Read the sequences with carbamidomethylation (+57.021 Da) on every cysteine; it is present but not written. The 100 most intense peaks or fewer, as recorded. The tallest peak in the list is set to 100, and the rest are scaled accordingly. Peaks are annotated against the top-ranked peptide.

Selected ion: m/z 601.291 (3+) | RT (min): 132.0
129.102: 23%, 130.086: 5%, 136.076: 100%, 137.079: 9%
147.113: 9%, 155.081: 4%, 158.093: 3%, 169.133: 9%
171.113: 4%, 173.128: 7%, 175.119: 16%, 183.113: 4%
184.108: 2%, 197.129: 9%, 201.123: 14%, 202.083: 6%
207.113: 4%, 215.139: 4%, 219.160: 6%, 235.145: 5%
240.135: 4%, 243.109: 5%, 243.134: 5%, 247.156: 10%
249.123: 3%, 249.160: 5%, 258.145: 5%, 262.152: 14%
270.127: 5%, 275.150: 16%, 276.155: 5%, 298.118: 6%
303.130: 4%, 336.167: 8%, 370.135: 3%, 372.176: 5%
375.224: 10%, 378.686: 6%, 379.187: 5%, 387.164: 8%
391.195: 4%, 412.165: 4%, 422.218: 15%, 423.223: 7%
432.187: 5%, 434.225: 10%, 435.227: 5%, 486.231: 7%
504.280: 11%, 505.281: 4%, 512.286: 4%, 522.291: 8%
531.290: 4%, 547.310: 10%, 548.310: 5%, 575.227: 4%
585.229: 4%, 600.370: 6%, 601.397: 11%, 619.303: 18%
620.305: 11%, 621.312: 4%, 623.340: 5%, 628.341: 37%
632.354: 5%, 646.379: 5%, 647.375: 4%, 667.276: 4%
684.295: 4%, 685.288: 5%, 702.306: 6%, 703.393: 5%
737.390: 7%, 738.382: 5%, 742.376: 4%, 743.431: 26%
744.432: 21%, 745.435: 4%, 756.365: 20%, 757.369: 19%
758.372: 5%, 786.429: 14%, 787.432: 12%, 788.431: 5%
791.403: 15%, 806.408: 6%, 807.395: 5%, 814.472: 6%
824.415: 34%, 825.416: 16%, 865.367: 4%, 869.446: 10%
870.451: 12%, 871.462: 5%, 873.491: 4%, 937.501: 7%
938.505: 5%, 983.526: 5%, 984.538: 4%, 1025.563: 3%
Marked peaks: [(147.113, "y1 +K"), (375.224, "y3 +LD"), (522.291, "y4 +F"), (623.340, "y5 +T"), (737.390, "y6 +N"), (824.415, "y7 +S"), (937.501, "y8 +I"), (387.164, "b4"), (486.231, "b5 +V"), (702.306, "b7 +SE"), (865.367, "b8 +Y"), (129.102, "y1-18"), (130.086, "y1-17"), (504.280, "y4-18"), (806.408, "y7-18"), (807.395, "y7-17"), (370.135, "b4-17"), (684.295, "b7-18"), (303.130, "internal-SNT"), (136.076, "Imm-Y"), (137.079, "Imm-Y isotope"), (505.281, "y4-18 isotope"), (825.416, "y7 isotope"), (938.505, "y8 isotope")]
Peptide candidates:
1) SGNQVSEYISNTFLDK (0.99)
Modified residues: none
Backbone bonds with an ion: 10 of 15
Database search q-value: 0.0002
Stretches of unproven order: S1-Q4, S6-E7, L14-D15

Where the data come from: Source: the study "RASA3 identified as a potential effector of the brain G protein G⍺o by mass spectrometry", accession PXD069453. Taxon: Mus musculus. Recorded for this sample: material: whole brain lysate immunoprecipitate; treatment: control IgG IP; extract: gel plug in-gel tryptic digest. For digestion, trypsin was used. MS/MS on Q Exactive Plus, fragmentation by HCD.